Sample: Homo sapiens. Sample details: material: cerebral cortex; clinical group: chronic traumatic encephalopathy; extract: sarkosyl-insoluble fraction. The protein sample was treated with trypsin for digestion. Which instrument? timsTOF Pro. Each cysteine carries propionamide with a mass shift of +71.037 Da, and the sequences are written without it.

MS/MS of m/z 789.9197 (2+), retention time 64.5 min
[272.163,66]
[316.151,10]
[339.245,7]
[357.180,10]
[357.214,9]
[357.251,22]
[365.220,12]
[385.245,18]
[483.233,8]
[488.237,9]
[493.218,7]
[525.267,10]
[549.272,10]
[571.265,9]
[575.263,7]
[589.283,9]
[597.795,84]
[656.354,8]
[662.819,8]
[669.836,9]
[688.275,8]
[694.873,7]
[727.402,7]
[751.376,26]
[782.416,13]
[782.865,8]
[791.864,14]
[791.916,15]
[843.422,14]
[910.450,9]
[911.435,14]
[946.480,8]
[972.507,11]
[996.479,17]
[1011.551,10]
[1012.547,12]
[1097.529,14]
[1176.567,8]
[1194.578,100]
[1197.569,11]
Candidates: {"TLGLPTGSTPLGCYK": "good, 90%"}
Monoisotopic mass: 1577.8123 Da
Bonds covered: 6 of 14
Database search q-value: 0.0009
Neutral mass: 1577.825 Da
Peptide ends: one end was not made by the enzyme
Order not fixed by the main ion series: T1-G3, G7-S8, P10-K15
Matched peaks: 272.163 b3, 357.251 a4, 385.245 b4, 549.272 y10^2, 589.283 y11-NH3^2, 597.795 y11^2, 727.402 b8, 751.376 y6, 996.479 y9, 1097.529 y10, 1176.567 y11-H2O, 1194.578 y11